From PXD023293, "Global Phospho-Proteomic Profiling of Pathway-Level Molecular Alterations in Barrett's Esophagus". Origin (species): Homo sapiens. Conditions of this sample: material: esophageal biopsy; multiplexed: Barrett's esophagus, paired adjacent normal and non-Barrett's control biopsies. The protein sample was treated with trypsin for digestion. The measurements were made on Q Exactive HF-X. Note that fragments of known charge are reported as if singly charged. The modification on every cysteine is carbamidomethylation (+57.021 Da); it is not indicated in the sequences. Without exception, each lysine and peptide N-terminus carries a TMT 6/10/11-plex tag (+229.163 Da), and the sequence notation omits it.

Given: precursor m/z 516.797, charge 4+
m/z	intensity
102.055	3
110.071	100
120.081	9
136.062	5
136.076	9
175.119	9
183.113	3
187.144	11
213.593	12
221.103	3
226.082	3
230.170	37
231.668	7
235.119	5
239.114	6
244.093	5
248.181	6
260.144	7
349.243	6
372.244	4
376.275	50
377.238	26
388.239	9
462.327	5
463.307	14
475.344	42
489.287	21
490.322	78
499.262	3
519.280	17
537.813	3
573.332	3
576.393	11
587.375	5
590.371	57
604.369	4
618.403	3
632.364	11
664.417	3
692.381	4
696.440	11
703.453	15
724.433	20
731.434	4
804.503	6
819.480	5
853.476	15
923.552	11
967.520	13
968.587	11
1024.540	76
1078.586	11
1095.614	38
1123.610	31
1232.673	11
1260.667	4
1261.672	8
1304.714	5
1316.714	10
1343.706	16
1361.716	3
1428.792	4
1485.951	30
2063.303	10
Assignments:
y1 +K	376.275
y2 +V	475.344
y3 +D	590.371
y4 +I	703.453
y5 +T	804.503
b1 +F	377.238
b2 +I	490.322
b3 +P	587.375
b4 +H	724.433
b5 +E	853.476
b6 +N	967.520
b7 +G	1024.540
b8 +V	1123.610
b9 +H	1260.667
b10 +T	1361.716
y6-H2O	923.552
b10-H2O	1343.706
a1	349.243
a2	462.327
a4	696.440
a8	1095.614
a9	1232.673
int. HT-H2O	221.103
int. EN-H2O	226.082
int. PH	235.119
int. HT	239.114
int. EN	244.093
E immonium	102.055
H immonium	110.071
F immonium	120.081
intact tag	230.170
Candidate: FIPHENGVHTIDVK
Confidence: very high
Modified residues: only the fixed ones
Elemental formula: C89[13C]8H152N22[15N]2O25
Monoisotopic mass: 2063.1570 Da
Bonds covered: 13 of 13
Protein match: Filamin-B (FLNB, O75369)
Protein positions: 2347-2360
Neutral mass: 2063.159 Da
Residues the ladder does not order: none